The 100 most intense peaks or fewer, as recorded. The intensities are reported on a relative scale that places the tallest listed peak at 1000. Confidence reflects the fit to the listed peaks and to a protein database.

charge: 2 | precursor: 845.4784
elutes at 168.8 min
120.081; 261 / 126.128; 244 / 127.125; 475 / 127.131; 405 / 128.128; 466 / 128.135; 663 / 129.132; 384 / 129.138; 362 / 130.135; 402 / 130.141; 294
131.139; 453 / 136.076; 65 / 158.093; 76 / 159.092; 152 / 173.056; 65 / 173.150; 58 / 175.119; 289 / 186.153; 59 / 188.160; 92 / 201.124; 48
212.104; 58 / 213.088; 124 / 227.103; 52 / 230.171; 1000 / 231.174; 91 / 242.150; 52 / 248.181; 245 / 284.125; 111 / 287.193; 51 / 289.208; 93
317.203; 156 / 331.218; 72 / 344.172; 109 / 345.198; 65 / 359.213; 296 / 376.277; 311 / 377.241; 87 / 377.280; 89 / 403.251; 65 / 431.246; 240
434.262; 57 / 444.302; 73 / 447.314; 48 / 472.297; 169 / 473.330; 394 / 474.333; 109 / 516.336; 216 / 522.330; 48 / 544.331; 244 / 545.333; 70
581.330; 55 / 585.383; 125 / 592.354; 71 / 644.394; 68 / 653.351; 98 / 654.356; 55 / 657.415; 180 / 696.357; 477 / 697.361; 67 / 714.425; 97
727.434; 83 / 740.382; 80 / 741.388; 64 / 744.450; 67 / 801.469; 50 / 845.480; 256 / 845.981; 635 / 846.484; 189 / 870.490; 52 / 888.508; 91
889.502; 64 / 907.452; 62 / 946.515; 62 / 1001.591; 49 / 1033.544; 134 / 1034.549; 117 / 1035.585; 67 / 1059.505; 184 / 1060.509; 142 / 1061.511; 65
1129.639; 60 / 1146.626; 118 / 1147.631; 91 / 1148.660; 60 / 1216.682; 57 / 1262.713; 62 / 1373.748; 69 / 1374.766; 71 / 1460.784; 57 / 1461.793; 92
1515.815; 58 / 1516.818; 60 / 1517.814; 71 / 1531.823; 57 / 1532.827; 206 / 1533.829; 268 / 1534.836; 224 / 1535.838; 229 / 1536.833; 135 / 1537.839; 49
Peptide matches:
#1 (tmt)-SNLLSGSLQSLWR (0.99)
PTMs: a TMT 6/10/11-plex tag on the N-terminus
Calculated mass: 1688.9413 Da
Precursor error: +0.6 ppm
Bond coverage: 11 of 12
Protein's organism: Homo sapiens
Neutral mass: 1688.942 Da
Residues whose order the peaks leave open: L11-W12
Identified fragments:
ion	m/z
reporter	126.128
reporter	127.125
reporter	127.131
reporter	128.128
reporter	128.135
reporter	129.132
reporter	129.138
reporter	130.135
reporter	130.141
reporter	131.139
y1-NH3	158.093
immonium W	159.092
y1	175.119
cleaved tag	230.171
cleaved tag iso1	231.174
a1	289.208
b1	317.203
y2-NH3	344.172
a2	403.251
b2	431.246
a3	516.336
b3	544.331
b3 iso1	545.333
b4	657.415
b5	744.450
b6	801.469
precursor++	845.480
b7-H2O	870.490
b7	888.508
y8	946.515
b8	1001.591
y9	1033.544
y9 iso1	1034.549
b9	1129.639
y10	1146.626
y10 iso1	1147.631
b10	1216.682
y12	1373.748

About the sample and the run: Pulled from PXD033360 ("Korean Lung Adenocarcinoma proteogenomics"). Species: Homo sapiens. Sample conditions: material: lung tissue; clinical group: never-smoker lung adenocarcinoma without EGFR or ALK alteration; extract: tryptic peptides, high-pH reversed-phase fraction, global proteome; fraction: 1. The peptides come from proteins digested with trypsin. Which instrument and fragmentation? Q Exactive and HCD.